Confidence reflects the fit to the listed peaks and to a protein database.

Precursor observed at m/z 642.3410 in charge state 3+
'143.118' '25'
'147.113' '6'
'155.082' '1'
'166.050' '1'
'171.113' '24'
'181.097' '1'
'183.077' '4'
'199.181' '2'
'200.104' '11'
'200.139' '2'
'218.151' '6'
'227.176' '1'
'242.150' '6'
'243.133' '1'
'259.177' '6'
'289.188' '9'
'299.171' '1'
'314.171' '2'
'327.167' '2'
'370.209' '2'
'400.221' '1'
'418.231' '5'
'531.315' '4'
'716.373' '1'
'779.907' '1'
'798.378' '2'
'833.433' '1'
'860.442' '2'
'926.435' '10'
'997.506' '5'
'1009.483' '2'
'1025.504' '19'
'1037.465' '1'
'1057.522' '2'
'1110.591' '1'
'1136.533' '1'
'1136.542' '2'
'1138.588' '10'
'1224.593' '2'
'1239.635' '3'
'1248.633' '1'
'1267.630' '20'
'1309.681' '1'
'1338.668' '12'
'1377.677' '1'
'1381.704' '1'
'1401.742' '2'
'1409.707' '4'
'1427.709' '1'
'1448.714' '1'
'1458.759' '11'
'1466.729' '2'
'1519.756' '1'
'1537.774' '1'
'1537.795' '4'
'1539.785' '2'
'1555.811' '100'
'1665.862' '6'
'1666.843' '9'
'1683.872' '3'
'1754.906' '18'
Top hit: AVAQPGGSVRDEQVIEAAK
Probability: 0.99
Other contenders: none in contention
Calculated mass: 1924.0014 Da | Precursor mass error: -0.1 ppm | Bonds covered: 10 of 18 | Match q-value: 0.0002 | Taxon: Streptomyces rimosus | Observed mass: 1924.001 Da | Order not fixed by the main ion series: A1-V2, G7-V14
What each peak is:
m/z 1555.81: y15
m/z 143.12: a2
m/z 171.11: b2
m/z 1754.91: y17
m/z 1458.76: y14
m/z 200.10: int(AQ)
m/z 289.19: y3
m/z 1666.84: y16-NH3
m/z 242.15: b3
m/z 1665.86: y16-H2O
m/z 147.11: y1
m/z 218.15: y2
m/z 418.23: y4
m/z 1537.80: y15-H2O
m/z 531.32: y5
m/z 1683.87: y16
m/z 1401.74: y13
m/z 200.14: y2-H2O
m/z 370.21: b4
m/z 314.17: int(IEA)
m/z 400.22: y4-H2O
m/z 1377.68: b14-NH3
m/z 299.17: int(VAQ)
m/z 833.43: y16-H2O^2+
m/z 155.08: int(PG)
m/z 243.13: int(IE)

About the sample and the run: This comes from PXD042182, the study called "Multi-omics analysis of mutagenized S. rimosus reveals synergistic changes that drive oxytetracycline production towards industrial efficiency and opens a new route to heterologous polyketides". The sample originates from Streptomyces rimosus subsp. rimosus. Conditions of this sample: material: cells. Digestion of the proteins employed trypsin. Instrument used: Q Exactive HF. Multiply charged fragments may be listed at their singly charged m/z, since the data were charge-deconvoluted.